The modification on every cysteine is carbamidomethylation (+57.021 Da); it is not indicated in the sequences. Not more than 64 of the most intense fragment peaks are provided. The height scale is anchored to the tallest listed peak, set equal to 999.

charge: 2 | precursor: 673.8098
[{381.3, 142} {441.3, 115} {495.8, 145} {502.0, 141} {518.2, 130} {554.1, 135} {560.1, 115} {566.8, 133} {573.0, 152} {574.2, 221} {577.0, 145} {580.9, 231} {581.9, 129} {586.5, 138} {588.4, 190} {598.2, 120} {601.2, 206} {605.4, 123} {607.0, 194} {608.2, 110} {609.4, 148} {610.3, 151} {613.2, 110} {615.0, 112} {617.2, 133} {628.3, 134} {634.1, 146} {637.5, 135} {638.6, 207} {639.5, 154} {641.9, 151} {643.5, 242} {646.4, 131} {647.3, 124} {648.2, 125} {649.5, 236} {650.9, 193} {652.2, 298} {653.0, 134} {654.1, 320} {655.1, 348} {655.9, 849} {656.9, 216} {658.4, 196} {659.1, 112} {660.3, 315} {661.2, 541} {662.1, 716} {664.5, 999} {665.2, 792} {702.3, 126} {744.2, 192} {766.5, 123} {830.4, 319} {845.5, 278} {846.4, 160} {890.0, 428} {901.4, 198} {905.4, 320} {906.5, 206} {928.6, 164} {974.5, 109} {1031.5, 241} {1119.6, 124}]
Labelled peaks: 381.3 = y3; 502.0 = b5; 580.9 = y10(2+); 664.5 = p-18(2+); 766.5 = b7; 845.5 = y7; 846.4 = y7 isotope; 974.5 = y8; 1031.5 = y9
Ranked matches:
1. ADEGETYTVSFK (99%)
Modifications: none; Formula: C59H87N13O23; Monoisotopic mass: 1345.6038 Da; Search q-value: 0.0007; From protein: Lipoxygenase (KP509_04G079400, A0A8T2UUG6); Observed mass: 1345.605 Da; Order not shown by the fragments: A1-D2, T6-Y7, T8-V9, S10-K12

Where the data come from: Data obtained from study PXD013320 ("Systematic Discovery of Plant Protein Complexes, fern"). organism=Ceratopteris richardii. Native protein complexes of fern (Ceratopteris richardii) frond extract were separated by size exclusion chromatography to profile co-fractionating proteins. Runs are consecutive fractions of a single separation, with no treatment comparison. Recorded for this sample: run type: fraction series; material: frond extract; extract: native extract, size exclusion chromatography. Proteins were digested with trypsin. Which instrument? Orbitrap Fusion. Fragment tolerance: 0.5 m/z.